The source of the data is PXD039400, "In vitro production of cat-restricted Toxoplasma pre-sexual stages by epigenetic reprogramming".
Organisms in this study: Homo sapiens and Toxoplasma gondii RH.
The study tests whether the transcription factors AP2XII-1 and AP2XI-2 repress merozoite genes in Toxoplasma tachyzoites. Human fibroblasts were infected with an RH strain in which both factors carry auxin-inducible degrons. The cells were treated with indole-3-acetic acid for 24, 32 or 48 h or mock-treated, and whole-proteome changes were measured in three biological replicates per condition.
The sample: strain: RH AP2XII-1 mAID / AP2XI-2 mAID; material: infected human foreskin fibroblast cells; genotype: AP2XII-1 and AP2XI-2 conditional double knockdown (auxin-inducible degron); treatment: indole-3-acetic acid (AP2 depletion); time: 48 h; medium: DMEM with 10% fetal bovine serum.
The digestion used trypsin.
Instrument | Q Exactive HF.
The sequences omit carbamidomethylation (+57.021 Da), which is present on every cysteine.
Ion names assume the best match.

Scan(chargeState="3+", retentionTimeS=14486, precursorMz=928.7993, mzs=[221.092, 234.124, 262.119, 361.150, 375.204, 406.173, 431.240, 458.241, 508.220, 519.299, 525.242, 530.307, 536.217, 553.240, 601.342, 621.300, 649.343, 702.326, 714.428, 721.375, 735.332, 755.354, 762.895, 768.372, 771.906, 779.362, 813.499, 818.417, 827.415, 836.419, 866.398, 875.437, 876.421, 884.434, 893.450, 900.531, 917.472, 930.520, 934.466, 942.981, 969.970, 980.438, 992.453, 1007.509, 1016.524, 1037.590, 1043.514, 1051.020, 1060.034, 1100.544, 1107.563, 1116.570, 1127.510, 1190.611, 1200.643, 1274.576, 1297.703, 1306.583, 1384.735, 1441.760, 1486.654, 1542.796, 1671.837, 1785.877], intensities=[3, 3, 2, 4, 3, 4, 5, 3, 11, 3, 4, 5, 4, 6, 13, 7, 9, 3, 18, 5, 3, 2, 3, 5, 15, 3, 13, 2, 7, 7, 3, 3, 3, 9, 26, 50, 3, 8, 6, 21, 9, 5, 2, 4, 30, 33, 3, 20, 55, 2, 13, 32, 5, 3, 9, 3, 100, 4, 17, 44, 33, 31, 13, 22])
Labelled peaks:
  431.240 y3 +QQR
  530.307 y4 +V
  601.342 y5 +A
  714.428 y6 +L
  813.499 y7 +V
  900.531 y8 +S
  1037.590 y9 +H
  519.299 y9++
  1200.643 y10 +Y
  1297.703 y11 +P
  649.343 y11++
  1384.735 y12 +S
  1441.760 y13 +G
  721.375 y13++
  1542.796 y14 +T
  771.906 y14++
  1671.837 y15 +E
  836.419 y15++
  1785.877 y16 +N
  893.450 y16++
  942.981 y17++ +V
  1016.524 y18++ +F
  1060.034 y19++ +S
  1116.570 y20++ +L
  221.092 b2 +YG
  406.173 b4 +AN
  553.240 b5 +F
  762.895 y14-H2O++
  827.415 y15-H2O++
  884.434 y16-H2O++
  934.466 y17-NH3++
  1007.509 y18-H2O++
  1051.020 y19-H2O++
  1107.563 y20-H2O++
  536.217 b5-NH3
  735.332 b7-H2O
  525.242 a5
  234.124 NF-CO internal
  262.119 NF internal
  375.204 NFL internal
Hits:
* YGANFLSFVNETGSPYHSVLAVQQR (99%)
Mods: none
Formula: C126H186N34O38
Theoretical neutral mass: 2783.3667 Da
Mass error: +3.4 ppm
Matched intensity: 84%
Bond coverage: 20 of 24
Measured neutral mass: 2783.376 Da
Residues whose order the peaks leave open: Y1-G2, A3-N4, Q23-R25